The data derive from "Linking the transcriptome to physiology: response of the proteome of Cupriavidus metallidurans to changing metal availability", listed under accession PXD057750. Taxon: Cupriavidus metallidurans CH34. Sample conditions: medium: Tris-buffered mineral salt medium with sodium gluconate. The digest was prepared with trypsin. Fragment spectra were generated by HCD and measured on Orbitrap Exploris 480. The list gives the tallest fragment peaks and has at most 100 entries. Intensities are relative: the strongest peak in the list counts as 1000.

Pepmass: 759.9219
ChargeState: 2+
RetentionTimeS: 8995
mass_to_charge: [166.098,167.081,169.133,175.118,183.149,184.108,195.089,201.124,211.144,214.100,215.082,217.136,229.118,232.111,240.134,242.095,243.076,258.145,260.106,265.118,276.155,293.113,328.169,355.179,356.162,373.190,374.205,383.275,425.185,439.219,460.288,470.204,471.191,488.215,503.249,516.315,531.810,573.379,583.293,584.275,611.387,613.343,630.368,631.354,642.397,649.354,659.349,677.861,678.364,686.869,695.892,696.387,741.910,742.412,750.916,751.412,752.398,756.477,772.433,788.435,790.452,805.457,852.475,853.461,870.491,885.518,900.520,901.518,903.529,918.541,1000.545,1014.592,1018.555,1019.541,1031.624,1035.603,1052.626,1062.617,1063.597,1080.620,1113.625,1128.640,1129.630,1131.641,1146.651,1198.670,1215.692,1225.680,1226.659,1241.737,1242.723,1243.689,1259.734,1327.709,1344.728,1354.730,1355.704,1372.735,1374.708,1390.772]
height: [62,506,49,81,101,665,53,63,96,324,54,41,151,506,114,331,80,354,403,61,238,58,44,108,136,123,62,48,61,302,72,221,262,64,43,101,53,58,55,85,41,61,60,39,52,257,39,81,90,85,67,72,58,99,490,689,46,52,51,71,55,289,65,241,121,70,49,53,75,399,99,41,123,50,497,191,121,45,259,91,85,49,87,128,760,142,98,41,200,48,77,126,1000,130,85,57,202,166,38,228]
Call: QMLDLLRPIYEK
Probability: 0.99
Explained intensity: 74%
Bonds covered: 10 of 11
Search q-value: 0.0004
Source protein: S-adenosylmethionine synthase (metK, Q1LS34)
Taxon: Cupriavidus metallidurans
Peptide ends: one end was not made by the enzyme
Order not fixed by the main ion series: P8-I9
Matched peaks: 276.16 y2+, 439.22 y3+, 649.35 y5+, 805.46 y6+, 918.54 y7+, 1031.62 y8+, 516.32 y8++, 1146.65 y9+, 1259.73 y10+, 630.37 y10++, 1390.77 y11+, 695.89 y11++, 260.11 b2+, 373.19 b3+, 488.22 b4+, 870.49 b7+, 1080.62 b9+, 1243.69 b10+, 1372.74 b11+, 686.87 b11++, 258.15 y2-H2O+, 788.44 y6-NH3+, 901.52 y7-NH3+, 1014.59 y8-NH3+, 1128.64 y9-H2O+, 1129.63 y9-NH3+, 242.10 b2-H2O+, 243.08 b2-NH3+, 355.18 b3-H2O+, 356.16 b3-NH3+, 470.20 b4-H2O+, 471.19 b4-NH3+, 583.29 b5-H2O+, 584.28 b5-NH3+, 852.48 b7-H2O+, 853.46 b7-NH3+, 1062.62 b9-H2O+, 1063.60 b9-NH3+, 531.81 b9-H2O++, 1225.68 b10-H2O+, 1226.66 b10-NH3+, 613.34 b10-H2O++, 1355.70 b11-NH3+, 677.86 b11-H2O++, 232.11 a2+, 1052.63 a9+, 1215.69 a10+, 1344.73 a11+, 750.92 precursor-H2O++, 751.41 precursor-NH3++, 183.15 internal-PI-CO, 201.12 internal-LD-CO, 211.14 internal-PI, 229.12 internal-LD, 265.12 internal-YE-CO, 293.11 internal-YE, 374.21 internal-PIY, 383.28 internal-LLR, 503.25 internal-PIYE, 678.36 b11-H2O++ 13C, 696.39 y11++ 13C